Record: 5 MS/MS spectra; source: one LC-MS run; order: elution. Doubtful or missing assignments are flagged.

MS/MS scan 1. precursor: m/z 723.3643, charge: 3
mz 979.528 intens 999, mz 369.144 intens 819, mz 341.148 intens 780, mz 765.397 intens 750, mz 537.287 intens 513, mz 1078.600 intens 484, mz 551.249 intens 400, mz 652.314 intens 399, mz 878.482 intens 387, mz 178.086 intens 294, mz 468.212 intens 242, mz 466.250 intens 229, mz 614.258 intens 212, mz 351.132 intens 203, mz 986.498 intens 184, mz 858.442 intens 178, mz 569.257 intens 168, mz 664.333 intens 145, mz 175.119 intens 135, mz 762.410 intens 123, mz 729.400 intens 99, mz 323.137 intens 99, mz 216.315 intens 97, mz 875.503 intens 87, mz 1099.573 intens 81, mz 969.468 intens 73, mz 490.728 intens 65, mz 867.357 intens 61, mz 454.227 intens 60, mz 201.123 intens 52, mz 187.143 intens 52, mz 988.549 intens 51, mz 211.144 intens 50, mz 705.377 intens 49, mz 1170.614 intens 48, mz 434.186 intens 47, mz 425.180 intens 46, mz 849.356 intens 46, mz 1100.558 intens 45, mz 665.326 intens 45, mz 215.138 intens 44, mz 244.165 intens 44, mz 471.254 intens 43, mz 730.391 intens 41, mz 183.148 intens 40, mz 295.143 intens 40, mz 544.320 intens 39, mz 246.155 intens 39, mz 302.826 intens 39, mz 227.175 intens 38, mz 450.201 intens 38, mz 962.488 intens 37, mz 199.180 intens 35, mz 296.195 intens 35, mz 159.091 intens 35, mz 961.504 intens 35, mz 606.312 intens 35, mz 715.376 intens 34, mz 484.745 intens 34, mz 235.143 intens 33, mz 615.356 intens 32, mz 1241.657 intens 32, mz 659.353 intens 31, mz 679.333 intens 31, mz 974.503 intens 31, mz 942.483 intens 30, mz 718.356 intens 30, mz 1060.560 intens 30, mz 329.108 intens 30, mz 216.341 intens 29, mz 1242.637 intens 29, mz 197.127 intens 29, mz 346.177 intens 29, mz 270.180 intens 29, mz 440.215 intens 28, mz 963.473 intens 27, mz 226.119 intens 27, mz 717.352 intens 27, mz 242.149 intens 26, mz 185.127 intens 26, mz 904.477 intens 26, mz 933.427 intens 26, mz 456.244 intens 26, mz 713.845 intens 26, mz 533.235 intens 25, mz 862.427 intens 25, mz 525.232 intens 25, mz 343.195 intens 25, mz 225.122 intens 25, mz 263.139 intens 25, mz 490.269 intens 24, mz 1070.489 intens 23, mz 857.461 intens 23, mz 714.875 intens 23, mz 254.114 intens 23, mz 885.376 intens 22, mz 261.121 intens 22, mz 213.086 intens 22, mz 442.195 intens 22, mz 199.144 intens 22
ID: [+26.0157]-IADQC[+57.0215]PSSLAIQENANALAR
Assignment confidence: about even
Measured neutral mass: 2167.071 Da
Peak labels:
| m/z | ion |
|---|---|
| 175.12 | y(1) |
| 183.15 | a(2) |
| 211.14 | b(2) |
| 246.16 | y(2) |
| 454.23 | b(4) |
| 484.75 | y(9)-H2O^2 |
| 544.32 | y(5) |
| 614.26 | b(5) |
| 615.36 | y(6) |
| 717.35 | precursor-H2O^3 |
| 729.40 | y(7) |
| 858.44 | y(8) |
| 867.36 | b(8)-H2O |
| 885.38 | b(8) |
| 969.47 | y(9)-NH3 |
| 986.50 | y(9) |
| 1099.57 | y(10) |
| 1170.61 | y(11) |

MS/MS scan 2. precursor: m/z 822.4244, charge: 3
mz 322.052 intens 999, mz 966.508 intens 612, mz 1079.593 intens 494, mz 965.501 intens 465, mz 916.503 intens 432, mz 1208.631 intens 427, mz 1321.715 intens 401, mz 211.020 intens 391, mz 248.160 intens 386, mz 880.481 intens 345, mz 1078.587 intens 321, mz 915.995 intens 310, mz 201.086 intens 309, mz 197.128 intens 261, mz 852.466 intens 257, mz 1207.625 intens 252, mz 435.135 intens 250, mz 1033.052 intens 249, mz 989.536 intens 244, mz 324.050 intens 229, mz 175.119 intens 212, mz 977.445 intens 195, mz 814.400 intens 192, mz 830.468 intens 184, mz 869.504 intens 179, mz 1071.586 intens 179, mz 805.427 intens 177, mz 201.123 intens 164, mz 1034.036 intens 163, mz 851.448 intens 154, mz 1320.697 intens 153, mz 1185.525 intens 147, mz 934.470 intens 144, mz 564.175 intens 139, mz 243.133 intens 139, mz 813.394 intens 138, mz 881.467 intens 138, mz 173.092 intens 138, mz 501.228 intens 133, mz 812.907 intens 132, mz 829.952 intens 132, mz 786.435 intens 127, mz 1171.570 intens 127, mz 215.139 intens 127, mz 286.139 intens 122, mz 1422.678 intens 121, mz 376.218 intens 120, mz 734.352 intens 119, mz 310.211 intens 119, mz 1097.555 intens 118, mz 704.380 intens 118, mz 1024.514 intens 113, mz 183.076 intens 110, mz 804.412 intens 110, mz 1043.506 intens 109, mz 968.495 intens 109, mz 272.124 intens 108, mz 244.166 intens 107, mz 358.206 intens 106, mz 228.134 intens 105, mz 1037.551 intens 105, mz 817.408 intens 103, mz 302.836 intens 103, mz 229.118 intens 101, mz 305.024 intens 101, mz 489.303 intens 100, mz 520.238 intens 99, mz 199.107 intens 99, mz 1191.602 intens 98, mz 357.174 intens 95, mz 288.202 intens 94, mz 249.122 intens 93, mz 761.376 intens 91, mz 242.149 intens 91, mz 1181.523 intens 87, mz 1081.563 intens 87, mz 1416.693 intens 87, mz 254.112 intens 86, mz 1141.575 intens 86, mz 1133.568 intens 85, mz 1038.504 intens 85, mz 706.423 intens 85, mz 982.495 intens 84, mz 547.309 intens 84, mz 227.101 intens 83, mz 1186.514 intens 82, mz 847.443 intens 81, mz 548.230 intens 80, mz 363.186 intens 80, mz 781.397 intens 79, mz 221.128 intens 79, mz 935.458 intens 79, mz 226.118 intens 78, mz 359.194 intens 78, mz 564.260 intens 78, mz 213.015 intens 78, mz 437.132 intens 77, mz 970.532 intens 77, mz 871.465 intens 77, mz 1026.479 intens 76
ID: EAAESFATSPLS[+27.9949]YRPVAIALDTK
Assignment confidence: more likely than not
Measured neutral mass: 2464.251 Da
Peak labels:
| m/z | ion |
|---|---|
| 173.09 | a(2) |
| 183.08 | b(2)-H2O |
| 201.09 | b(2) |
| 248.16 | y(2) |
| 254.11 | b(3)-H2O |
| 272.12 | b(3) |
| 363.19 | y(3) |
| 547.31 | y(5) |
| 786.44 | y(14)^2 |
| 829.95 | y(15)^2 |
| 871.47 | y(16)-H2O^2 |
| 880.48 | y(16)^2 |
| 916.00 | y(17)^2 |
| 916.50 | y(17)^2 iso1 |
| 989.54 | y(18)^2 |
| 1033.05 | y(19)^2 |
| 1097.56 | y(20)^2 |

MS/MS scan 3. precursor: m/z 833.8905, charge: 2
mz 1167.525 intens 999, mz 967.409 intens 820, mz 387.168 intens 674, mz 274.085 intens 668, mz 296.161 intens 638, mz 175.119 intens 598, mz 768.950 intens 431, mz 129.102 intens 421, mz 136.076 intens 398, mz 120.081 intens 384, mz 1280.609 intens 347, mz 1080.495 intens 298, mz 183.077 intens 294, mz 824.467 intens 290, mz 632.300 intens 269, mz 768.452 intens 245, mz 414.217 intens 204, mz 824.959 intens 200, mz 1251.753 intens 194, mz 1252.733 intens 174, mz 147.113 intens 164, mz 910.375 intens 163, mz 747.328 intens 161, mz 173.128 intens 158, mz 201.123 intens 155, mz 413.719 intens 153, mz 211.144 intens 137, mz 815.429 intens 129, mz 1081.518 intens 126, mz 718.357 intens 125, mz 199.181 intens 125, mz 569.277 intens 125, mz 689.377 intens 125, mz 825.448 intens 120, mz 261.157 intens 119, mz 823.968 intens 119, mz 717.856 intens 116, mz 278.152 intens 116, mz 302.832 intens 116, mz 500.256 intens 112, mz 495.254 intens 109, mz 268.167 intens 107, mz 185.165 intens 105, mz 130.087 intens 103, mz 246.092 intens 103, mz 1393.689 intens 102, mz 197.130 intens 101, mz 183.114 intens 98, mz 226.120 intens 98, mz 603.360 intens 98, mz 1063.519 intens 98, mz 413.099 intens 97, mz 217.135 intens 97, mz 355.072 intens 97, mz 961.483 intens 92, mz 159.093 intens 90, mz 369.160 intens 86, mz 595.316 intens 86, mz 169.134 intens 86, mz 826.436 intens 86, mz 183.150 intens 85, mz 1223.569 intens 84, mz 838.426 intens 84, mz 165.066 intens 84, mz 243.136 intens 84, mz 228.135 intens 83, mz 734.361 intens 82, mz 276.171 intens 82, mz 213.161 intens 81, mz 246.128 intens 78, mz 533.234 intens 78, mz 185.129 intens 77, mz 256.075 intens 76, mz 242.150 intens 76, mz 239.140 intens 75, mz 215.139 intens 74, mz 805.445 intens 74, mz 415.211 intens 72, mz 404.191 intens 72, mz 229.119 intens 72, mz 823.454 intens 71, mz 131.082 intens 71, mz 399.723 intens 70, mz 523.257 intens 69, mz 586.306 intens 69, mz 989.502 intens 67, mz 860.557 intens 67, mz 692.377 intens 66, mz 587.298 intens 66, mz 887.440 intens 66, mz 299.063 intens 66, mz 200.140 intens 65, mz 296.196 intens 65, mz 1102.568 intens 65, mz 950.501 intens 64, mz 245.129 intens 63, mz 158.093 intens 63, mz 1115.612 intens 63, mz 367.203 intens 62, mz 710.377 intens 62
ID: [+42.0106]-AC[+57.0215]LISLGYDVENDR
Assignment confidence: highly likely
Calculated mass: 1665.7668 Da; Bonds covered: 10 of 13; Taxon: Mus musculus; Measured neutral mass: 1665.766 Da
Peak labels:
| m/z | ion |
|---|---|
| 136.08 | immonium Y |
| 158.09 | y(1)-NH3 |
| 175.12 | y(1) |
| 246.09 | a(2) |
| 256.08 | b(2)-H2O |
| 274.09 | b(2) |
| 369.16 | b(3)-H2O |
| 387.17 | b(3) |
| 404.19 | y(3) |
| 500.26 | b(4) |
| 533.23 | y(4) |
| 569.28 | b(5)-H2O |
| 632.30 | y(5) |
| 747.33 | y(6) |
| 967.41 | y(8) |
| 1080.50 | y(9) |
| 1167.53 | y(10) |
| 1280.61 | y(11) |
| 1393.69 | y(12) |

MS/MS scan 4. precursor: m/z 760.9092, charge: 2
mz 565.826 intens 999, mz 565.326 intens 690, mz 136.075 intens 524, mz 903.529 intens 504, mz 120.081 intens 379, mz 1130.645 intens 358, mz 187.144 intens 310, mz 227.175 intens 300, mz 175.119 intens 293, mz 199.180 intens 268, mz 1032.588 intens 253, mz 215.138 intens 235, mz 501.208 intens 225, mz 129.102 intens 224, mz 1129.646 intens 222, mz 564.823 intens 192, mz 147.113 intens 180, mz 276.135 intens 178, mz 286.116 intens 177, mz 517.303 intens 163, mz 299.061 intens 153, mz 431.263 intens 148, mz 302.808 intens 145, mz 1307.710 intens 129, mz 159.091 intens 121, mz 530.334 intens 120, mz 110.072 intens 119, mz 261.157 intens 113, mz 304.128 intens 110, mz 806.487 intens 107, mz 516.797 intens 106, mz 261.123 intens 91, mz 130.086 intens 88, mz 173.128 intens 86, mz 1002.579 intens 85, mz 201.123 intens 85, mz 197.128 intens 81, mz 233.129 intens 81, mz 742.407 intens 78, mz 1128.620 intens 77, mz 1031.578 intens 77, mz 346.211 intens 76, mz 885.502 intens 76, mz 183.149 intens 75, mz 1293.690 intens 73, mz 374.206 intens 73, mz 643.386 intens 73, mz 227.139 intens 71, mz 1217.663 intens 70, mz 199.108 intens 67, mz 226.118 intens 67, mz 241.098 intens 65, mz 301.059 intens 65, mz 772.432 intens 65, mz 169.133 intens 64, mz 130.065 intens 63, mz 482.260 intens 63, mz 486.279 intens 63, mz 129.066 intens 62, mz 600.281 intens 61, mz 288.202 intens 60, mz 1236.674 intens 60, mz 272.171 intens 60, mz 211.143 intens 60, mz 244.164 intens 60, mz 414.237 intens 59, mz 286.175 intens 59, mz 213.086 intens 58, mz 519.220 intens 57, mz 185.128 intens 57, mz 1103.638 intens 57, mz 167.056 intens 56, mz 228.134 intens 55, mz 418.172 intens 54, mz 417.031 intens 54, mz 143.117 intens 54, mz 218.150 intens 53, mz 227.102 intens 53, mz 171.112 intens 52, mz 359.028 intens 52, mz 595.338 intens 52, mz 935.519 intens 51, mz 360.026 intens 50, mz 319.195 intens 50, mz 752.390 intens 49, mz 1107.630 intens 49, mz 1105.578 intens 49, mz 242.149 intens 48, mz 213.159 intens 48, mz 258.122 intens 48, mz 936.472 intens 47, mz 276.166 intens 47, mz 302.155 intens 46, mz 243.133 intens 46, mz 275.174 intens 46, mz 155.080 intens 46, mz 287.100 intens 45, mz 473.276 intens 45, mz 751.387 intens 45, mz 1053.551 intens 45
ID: [+42.0106]-NFNTVPYIVGINK
Assignment confidence: highly likely
Calculated mass: 1519.8035 Da; Bonds covered: 9 of 12; Measured neutral mass: 1519.804 Da
Peak labels:
| m/z | ion |
|---|---|
| 120.08 | immonium F |
| 129.07 | a(1) |
| 129.10 | y(1)-H2O |
| 130.09 | y(1)-NH3 |
| 136.08 | immonium Y |
| 147.11 | y(1) |
| 261.16 | y(2) |
| 276.14 | a(2) |
| 286.12 | b(2)-H2O |
| 287.10 | b(2)-NH3 |
| 304.13 | b(2) |
| 374.21 | internal PYI |
| 414.24 | y(4)-NH3 |
| 418.17 | b(3) |
| 431.26 | y(4) |
| 473.28 | internal VPYI |
| 501.21 | b(4)-H2O |
| 519.22 | b(4) |
| 530.33 | y(5) |
| 600.28 | b(5)-H2O |
| 752.39 | precursor-NH3^2 |
| 806.49 | y(7) |
| 903.53 | y(8) |
| 1002.58 | y(9) |
| 1103.64 | y(10) |

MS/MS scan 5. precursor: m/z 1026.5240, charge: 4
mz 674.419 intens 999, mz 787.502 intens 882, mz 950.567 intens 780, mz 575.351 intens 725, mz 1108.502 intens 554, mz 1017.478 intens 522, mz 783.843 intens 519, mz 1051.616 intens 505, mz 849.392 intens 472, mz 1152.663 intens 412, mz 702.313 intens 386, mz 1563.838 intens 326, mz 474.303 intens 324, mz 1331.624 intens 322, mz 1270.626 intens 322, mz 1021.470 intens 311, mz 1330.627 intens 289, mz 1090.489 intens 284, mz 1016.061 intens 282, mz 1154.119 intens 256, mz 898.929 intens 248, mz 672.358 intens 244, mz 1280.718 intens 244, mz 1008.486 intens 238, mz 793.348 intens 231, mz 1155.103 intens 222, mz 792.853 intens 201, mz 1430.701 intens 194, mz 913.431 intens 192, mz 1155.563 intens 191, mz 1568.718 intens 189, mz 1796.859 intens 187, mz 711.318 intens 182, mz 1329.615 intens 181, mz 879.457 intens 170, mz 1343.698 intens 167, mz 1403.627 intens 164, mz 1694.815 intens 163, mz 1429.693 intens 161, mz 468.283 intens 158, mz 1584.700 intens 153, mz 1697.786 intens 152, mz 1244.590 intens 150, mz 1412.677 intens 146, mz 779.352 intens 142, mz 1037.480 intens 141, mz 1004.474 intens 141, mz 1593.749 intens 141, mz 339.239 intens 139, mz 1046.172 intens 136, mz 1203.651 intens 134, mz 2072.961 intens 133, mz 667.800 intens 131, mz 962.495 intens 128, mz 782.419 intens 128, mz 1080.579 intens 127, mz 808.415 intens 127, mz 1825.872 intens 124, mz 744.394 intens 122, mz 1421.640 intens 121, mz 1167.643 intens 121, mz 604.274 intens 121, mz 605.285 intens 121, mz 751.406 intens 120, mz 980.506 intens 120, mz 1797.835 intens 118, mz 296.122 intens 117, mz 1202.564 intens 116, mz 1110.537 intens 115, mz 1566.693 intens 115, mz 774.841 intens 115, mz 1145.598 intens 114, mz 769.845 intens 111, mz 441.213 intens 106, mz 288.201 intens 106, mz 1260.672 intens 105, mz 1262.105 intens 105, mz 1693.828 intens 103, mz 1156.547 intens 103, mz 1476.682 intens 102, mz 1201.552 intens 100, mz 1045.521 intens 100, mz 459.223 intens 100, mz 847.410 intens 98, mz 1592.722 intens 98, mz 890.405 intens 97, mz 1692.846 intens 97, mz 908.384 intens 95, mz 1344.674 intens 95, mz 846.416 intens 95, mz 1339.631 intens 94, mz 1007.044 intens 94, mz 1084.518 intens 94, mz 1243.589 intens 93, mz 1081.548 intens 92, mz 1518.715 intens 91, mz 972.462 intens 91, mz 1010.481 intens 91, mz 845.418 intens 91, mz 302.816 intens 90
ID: not identified
Measured neutral mass: 4102.067 Da

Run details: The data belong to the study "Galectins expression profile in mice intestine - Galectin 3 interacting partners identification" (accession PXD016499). Sample source (organism): Mus musculus. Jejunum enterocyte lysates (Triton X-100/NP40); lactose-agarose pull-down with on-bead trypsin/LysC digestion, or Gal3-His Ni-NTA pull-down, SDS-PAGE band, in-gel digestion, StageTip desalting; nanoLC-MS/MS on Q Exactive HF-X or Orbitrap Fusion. Enzymatic digestion was performed using trypsin. Tandem mass spectra were obtained by HCD.